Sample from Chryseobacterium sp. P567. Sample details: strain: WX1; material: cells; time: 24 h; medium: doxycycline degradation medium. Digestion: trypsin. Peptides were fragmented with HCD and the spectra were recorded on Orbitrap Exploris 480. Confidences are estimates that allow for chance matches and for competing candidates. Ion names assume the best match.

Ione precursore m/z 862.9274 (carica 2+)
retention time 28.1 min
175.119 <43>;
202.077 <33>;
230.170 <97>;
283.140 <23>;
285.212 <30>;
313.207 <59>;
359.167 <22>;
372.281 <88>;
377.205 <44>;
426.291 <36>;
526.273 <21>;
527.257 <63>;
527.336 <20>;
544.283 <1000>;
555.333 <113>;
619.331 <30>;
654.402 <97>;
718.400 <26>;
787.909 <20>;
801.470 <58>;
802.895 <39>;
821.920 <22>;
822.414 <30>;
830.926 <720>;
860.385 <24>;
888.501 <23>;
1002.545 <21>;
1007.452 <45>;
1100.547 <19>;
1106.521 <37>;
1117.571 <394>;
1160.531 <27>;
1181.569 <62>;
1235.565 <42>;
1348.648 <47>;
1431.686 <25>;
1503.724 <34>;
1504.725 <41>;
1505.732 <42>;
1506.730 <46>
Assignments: y1 (175.12) | y5 (544.28) | y8 (860.39) | y9 (1007.45) | y10 (1106.52) | y11 (1235.57) | y12 (1348.65) | b1 (377.21) | b3 (619.33) | b4 (718.40) | b8 (1181.57) | y3-NH3 (359.17) | y5-H2O (526.27) | y5-NH3 (527.26) | b2-CH4SO (426.29) | b3-CH4SO (555.33) | b4-CH4SO (654.40) | b5-CH4SO (801.47) | b6-CH4SO (888.50) | b7-CH4SO (1002.55) | b8-CH4SO (1117.57) | p-CH4SO 2+ (830.93) | int. PAN (283.14) | cleaved tag (230.17)
Rank 1: [TMT6plex]-M[Oxidation]IEVFSNDPANSR (prob. 0.99)
Modified residues: a TMT 6/10/11-plex tag on the N-terminus and oxidation on M1; Molecular formula: C70[13C]4H118N19[15N]O25S; Mass error: +0.0 ppm; Matched intensity: 84%; Backbone bonds with an ion: 7 of 12; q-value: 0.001; Precursor neutral mass: 1723.840 Da